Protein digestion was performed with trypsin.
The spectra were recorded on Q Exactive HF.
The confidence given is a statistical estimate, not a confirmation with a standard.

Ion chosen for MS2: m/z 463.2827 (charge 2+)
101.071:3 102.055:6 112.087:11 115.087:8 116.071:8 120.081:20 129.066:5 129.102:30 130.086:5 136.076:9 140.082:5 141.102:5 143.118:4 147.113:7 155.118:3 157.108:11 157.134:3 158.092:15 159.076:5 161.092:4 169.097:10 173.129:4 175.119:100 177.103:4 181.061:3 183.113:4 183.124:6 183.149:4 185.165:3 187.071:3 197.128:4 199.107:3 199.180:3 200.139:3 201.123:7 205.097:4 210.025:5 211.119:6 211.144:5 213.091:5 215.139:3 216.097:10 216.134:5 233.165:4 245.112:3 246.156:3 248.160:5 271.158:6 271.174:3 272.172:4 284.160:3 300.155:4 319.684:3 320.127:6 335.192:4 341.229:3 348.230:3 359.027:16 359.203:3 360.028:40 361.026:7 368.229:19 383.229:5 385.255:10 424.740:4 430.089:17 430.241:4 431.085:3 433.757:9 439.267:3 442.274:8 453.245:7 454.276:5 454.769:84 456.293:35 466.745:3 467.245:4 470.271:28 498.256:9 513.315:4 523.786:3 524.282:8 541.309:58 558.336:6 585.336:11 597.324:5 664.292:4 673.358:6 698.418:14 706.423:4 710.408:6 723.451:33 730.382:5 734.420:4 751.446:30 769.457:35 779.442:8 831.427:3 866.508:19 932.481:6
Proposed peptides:
#1 RALEAPLR 0.99
Modifications: none | Elemental formula: C40H72N14O11 | Calculated mass: 924.5505 Da | Precursor error: +0.4 ppm | Bond coverage: 7 of 7 | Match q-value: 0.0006 | Neutral mass: 924.551 Da | Residues the ladder does not order: none
Identified fragments: 175.119 [y1], 385.255 [y3], 456.293 [y4], 585.336 [y5], 698.418 [y6], 769.457 [y7], 341.229 [b3], 470.271 [b4], 541.309 [b5], 271.158 [b5(2+)], 319.684 [b6(2+)], 751.446 [b7], 157.108 [y1-H2O], 158.092 [y1-NH3], 271.174 [y2-NH3], 368.229 [y3-NH3], 439.267 [y4-NH3], 211.119 [b2-NH3], 453.245 [b4-NH3], 524.282 [b5-NH3], 734.420 [b7-NH3], 442.274 [a4], 513.315 [a5], 723.451 [a7], 454.276 [p-H2O(2+)], 454.769 [p-NH3(2+)], 141.102 [int. AP-CO], 169.097 [int. AP], 183.149 [int. PL-CO], 211.144 [int. PL], 102.055 [imm(E)], 112.087 [imm(R-NH3)]